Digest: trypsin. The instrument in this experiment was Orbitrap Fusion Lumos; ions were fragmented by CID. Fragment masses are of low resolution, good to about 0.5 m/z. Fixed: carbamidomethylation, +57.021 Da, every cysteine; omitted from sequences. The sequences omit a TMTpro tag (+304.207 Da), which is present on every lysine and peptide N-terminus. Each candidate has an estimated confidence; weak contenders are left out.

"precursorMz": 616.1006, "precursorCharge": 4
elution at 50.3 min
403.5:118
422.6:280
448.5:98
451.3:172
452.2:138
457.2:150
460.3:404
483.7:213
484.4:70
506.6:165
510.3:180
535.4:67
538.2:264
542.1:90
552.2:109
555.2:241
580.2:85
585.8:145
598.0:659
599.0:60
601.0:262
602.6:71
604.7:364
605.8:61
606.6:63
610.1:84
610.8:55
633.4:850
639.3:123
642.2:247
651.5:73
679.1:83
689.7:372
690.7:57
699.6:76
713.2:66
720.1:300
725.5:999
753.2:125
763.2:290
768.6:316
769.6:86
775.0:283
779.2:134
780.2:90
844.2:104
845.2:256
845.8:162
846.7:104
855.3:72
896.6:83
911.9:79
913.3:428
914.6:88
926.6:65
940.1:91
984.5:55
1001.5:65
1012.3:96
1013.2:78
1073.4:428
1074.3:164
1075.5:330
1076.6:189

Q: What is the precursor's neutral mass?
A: The calculation (m/z − 1.00728) × 4 returns 2460.373 Da.

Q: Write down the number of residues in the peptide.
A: It has 17 residues.

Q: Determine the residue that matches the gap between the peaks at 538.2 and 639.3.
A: The step is 101.1; threonine (T) has residue mass 101.0 and matches it.

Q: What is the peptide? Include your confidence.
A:
  KTTGLVGLAVCNTPHER, probability 99%

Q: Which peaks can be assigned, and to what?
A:
ion	m/z
y_7²⁺	457.2
y_8²⁺	506.6
y_4	538.2
y_9²⁺ or y_15³⁺	542.1
b_6²⁺	604.7
b_7²⁺	633.4
y_5	639.3
b_8²⁺	689.7
b_15³⁺	720.1
b_9²⁺	725.5
y_6 or y_14-H2O²⁺	753.2
b_10²⁺	775.0
b_11²⁺	855.3
y_7	913.3
y_8	1012.3
y_8 M+1	1013.2

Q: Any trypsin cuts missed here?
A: 1, namely after K1.

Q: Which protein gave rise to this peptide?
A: NADH dehydrogenase [ubiquinone] 1 alpha subcomplex subunit 5 (NDUFA5, Q16718), residues 7 to 23.